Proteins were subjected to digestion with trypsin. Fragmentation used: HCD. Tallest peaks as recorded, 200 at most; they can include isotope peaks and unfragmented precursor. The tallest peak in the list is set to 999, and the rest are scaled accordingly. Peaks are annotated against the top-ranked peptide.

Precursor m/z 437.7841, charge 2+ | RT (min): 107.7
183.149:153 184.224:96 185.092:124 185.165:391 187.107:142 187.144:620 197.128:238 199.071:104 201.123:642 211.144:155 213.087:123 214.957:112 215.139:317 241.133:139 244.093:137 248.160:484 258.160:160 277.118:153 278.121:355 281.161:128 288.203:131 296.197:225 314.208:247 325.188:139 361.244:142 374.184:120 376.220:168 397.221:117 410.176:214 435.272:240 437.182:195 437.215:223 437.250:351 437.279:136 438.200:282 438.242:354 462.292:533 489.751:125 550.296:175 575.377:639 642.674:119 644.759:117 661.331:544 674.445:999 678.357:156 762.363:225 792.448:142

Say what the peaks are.
248.160 is y2 +TK | 361.244 is y3 +L | 462.292 is y4 +T | 575.377 is y5 +L | 674.445 is y6 +V | 201.123 is b2 +SL | 296.197 is int. VLT-H2O | 314.208 is int. VLT

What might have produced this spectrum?
SLVLTLTK, 0.99

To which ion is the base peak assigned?
Peak m/z 674.445 -> y6: the last 6 residues (VLTLTK), charge 1+.